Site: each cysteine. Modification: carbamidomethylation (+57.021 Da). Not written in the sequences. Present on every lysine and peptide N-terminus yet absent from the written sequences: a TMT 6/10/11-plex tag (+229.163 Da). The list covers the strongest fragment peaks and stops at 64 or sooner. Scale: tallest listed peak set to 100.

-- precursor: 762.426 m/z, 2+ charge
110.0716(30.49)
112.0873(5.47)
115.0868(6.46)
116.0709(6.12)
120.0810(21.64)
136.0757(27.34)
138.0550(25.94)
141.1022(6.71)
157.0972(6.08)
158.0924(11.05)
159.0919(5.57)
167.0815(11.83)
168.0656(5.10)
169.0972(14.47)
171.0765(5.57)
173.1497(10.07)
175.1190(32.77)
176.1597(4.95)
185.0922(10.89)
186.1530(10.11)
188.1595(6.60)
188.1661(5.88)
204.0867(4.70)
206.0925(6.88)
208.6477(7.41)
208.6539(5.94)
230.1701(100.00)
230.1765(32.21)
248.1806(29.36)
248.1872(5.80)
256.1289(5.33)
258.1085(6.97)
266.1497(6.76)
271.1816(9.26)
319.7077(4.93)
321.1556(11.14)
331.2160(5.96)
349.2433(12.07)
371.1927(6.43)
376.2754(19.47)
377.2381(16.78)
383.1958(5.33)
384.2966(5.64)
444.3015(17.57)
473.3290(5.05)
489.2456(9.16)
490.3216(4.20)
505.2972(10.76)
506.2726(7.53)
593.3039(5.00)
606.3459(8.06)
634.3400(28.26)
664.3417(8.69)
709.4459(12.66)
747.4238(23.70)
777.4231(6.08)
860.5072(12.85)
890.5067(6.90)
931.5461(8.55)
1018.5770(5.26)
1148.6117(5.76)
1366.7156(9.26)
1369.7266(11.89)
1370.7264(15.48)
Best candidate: FQELLASPAYR [confident]
Calculated monoisotopic mass: 1522.8347 Da; Matched intensity: 49%; Bonds covered: 8 of 10; From protein: Ribosome biogenesis protein SLX9 homolog (SLX9, Q9NSI2); Residues: 197-207; Order taken from the database: P8-Y10
Identified fragments: {"175.12": "y1", "506.27": "y4", "593.30": "y5", "664.34": "y6", "777.42": "y7", "890.51": "y8", "377.24": "b1", "505.30": "b2", "634.34": "b3", "747.42": "b4", "860.51": "b5", "931.55": "b6", "1018.58": "b7", "158.09": "y1-NH3", "321.16": "y2-NH3", "489.25": "y4-NH3", "349.24": "a1", "606.35": "a3", "256.13": "ASP internal", "371.19": "QEL internal", "112.09": "immonium R-NH3", "120.08": "immonium F", "136.08": "immonium Y", "230.17": "intact tag"}

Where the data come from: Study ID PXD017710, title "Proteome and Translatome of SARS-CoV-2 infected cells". The sample derives from Homo sapiens. Experimental condition: run type: fraction series; material: cells; fraction: 6. The proteins underwent trypsin digestion. MS instrument: Q Exactive HF | fragmentation: HCD.